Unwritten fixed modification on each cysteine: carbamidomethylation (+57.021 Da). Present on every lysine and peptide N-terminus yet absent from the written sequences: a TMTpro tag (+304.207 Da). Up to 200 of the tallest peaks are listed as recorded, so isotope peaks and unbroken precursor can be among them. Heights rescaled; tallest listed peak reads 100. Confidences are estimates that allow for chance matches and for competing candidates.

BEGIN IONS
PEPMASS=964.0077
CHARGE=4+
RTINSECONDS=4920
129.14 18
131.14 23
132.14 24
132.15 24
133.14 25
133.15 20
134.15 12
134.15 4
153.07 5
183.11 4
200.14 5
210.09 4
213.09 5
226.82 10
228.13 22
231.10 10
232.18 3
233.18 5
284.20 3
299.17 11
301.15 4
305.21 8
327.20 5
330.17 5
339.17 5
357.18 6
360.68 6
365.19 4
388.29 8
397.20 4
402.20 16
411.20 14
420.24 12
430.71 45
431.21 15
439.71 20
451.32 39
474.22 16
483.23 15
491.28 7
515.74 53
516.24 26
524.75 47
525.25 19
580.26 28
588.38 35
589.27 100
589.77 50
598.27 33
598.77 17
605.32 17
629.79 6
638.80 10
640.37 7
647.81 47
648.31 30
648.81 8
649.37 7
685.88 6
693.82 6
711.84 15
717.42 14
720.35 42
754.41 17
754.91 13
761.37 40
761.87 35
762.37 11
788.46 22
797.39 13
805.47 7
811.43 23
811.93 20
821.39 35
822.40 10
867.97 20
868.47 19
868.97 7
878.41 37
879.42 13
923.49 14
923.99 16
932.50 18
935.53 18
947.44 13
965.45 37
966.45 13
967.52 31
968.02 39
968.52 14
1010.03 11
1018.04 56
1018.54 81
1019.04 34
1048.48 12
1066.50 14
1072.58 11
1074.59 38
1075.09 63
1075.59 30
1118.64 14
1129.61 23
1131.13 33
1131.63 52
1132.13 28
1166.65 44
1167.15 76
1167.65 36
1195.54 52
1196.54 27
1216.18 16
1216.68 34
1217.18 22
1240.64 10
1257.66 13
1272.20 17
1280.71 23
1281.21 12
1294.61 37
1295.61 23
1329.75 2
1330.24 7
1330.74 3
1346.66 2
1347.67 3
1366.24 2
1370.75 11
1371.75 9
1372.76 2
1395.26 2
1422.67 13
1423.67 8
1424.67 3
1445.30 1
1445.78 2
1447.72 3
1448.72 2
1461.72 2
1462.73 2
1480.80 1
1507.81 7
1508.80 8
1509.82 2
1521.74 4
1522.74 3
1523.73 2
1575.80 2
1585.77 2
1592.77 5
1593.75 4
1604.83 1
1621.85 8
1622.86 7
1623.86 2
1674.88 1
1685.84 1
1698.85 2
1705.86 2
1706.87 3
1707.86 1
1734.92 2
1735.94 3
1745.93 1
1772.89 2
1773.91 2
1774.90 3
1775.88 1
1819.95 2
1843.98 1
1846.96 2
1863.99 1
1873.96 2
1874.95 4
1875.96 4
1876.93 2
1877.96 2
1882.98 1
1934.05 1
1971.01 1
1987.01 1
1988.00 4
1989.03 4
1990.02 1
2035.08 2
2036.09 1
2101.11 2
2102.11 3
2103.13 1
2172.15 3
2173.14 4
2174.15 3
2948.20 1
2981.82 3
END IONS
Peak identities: 1018.54 (y15++ 13C), 1167.15 (y18++ 13C), 1075.09 (y16++ 13C), 1018.04 (y15++), 1131.63 (y17++ 13C), 1195.54 (b9+), 1166.65 (y18++), 720.35 (b4+), 451.32 (y1+), 968.02 (y14++ 13C), 1074.59 (y16++), 1294.61 (b10+), 878.41 (b6+), 1167.65 (y18++ 13C2), 821.39 (b5+), 588.38 (y2+), 1216.68 (y19++ 13C), 1019.04 (y15++ 13C2), 1131.13 (y17++), 967.52 (y14++), 1075.59 (y16++ 13C2), 1132.13 (y17++ 13C2), 1196.54 (b9+ 13C), 133.14 (reporter ion), 132.14 (reporter ion), 132.15 (reporter ion), 1129.61 (y7+), 811.43 (y11++), 131.14 (reporter ion), 1295.61 (b10+ 13C), 1217.18 (y19++ 13C2), 228.13 (VQ internal), 788.46 (y4+), 811.93 (y11++ 13C), 133.15 (reporter ion), 867.97 (y12++), 868.47 (y12++ 13C), 935.53 (y5+), 129.14 (reporter ion), 605.32 (b3+), 754.41 (y10++), 1216.18 (y19++), 923.99 (y13-NH3++ 13C), 923.49 (y13-NH3++), 968.52 (y14++ 13C2), 1066.50 (b8+), 717.42 (y3+), 947.44 (b7-H2O+), 879.42 (b6+ 13C), 1422.67 (b11+), 754.91 (y10++ 13C), 1257.66 (y8+), 420.24 (b1+), 1048.48 (b8-H2O+), 134.15 (reporter ion), 1072.58 (y6+), 1370.75 (y9+), 299.17 (QVA internal), 231.10 (TE internal), 822.40 (b5+ 13C), 1240.64 (y8-NH3+), 1371.75 (y9+ 13C), 1423.67 (b11+ 13C), 1621.85 (y11+), 1508.80 (y10+ 13C), 305.21 (tag ion), 868.97 (y12++ 13C2), 491.28 (b2+), 1507.81 (y10+), 1622.86 (y11+ 13C), 1330.24 (y21++ 13C), 357.18 (EVQ internal), 685.88 (y9++), 327.20 (VQV internal), 213.09 (TE-H2O internal), 330.17 (TEV internal), 1592.77 (b13+), 200.14 (VQ-CO internal), 339.17 (EVQ-H2O internal), 1521.74 (b12+), 301.15 (TAQ internal), 365.19 (INH internal), 134.15 (reporter ion), 1330.74 (y21++ 13C2), 284.20 (VAL internal), 1522.74 (b12+ 13C), 1424.67 (b11+ 13C2), 1706.87 (b14+ 13C), 1509.82 (y10+ 13C2), 1329.75 (y21++), 1623.86 (y11+ 13C2), 1372.76 (y9+ 13C2), 1705.86 (b14+), 1523.73 (b12+ 13C2), 2035.08 (y15+), 2036.09 (y15+ 13C), 1604.83 (y11-NH3+)
Likeliest peptide: DANDTGSTEVQVALLTAQINHLQGHFAEHK (99%)
Mods: only the fixed ones | Calculated monoisotopic mass: 3852.0052 Da | Matched intensity: 63% | Bond coverage: 27 of 29 | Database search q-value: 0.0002 | Observed mass: 3852.002 Da

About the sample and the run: Proteolysis: trypsin. Run on Orbitrap Fusion Lumos.